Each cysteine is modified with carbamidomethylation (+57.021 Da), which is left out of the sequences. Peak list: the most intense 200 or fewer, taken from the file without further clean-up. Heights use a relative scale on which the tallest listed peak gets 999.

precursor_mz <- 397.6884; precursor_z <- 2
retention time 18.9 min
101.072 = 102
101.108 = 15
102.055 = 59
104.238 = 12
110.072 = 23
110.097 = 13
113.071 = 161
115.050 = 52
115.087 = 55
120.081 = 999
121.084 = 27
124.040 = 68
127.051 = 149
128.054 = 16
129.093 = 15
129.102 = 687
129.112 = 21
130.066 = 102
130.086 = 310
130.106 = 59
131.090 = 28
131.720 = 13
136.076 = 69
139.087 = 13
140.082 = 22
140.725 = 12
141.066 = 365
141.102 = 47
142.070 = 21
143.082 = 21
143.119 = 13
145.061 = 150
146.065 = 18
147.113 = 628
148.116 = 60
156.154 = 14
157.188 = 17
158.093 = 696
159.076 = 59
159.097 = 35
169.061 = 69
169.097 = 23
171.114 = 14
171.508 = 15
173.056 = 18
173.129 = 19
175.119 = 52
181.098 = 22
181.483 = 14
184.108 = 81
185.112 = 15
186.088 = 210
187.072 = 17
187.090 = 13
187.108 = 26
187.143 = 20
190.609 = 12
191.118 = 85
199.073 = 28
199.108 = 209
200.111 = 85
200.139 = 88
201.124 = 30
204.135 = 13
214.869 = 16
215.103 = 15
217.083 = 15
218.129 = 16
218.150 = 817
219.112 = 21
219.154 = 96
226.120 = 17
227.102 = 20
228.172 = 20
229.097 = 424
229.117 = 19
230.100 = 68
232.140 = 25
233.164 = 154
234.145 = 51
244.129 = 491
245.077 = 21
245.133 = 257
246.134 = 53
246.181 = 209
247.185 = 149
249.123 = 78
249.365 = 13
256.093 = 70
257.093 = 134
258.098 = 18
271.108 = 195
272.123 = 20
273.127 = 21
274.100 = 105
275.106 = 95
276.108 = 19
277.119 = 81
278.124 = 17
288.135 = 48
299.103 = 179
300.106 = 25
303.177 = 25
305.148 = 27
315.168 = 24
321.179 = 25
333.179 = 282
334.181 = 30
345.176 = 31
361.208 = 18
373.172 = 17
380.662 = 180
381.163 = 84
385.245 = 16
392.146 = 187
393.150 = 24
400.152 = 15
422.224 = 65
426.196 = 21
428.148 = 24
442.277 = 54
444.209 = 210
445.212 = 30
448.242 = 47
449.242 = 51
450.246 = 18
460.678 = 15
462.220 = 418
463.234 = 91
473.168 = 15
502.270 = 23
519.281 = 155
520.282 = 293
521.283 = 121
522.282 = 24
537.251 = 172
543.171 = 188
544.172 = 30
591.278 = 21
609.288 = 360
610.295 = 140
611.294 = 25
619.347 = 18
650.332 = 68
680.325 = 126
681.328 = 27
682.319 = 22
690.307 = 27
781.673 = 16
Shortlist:
1. NAFEDAK: near certain, 99%
Modifications: none | Calculated monoisotopic mass: 793.3606 Da | Mass error: +2.0 ppm | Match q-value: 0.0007 | Residues the ladder does not order: none
Marked peaks: 101.108 [imm K] | 102.055 [imm E] | 120.081 [imm F] | 121.084 [imm F isotope] | 129.102 [y(1)-H2O] | 130.086 [y(1)-NH3] | 131.090 [y(1)-NH3 isotope] | 147.113 [y(1)] | 148.116 [y(1) isotope] | 158.093 [a(2)] | 159.076 [internal-DA-CO] | 159.097 [a(2) isotope] | 169.061 [b(2)-NH3] | 186.088 [b(2)] | 187.072 [internal-DA] | 187.090 [b(2) isotope] | 191.118 [internal-AF-CO] | 200.139 [y(2)-H2O] | 201.124 [y(2)-NH3] | 217.083 [internal-ED-CO] | 218.150 [y(2)] | 219.112 [internal-AF] | 219.154 [y(2) isotope] | 245.077 [internal-ED] | 249.123 [internal-FE-CO] | 277.119 [internal-FE] | 278.124 [internal-FE isotope] | 305.148 [y(5)^2] | 315.168 [y(3)-H2O] | 333.179 [y(3)] | 334.181 [y(3) isotope] | 392.146 [internal-FED] | 393.150 [internal-FED isotope] | 444.209 [y(4)-H2O] | 445.212 [y(4)-H2O isotope] | 462.220 [y(4)] | 591.278 [y(5)-H2O] | 609.288 [y(5)] | 610.295 [y(5) isotope] | 611.294 [y(5) 2nd isotope] | 680.325 [y(6)] | 681.328 [y(6) isotope]

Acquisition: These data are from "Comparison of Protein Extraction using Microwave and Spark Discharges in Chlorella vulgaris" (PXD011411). The sample was prepared from Chlorella vulgaris. Sample conditions: material: whole cells; treatment: spark discharge; extract: pellet; time: directly processed. The sample was digested using trypsin. Peptides were fragmented with HCD and the spectra were recorded on Q Exactive.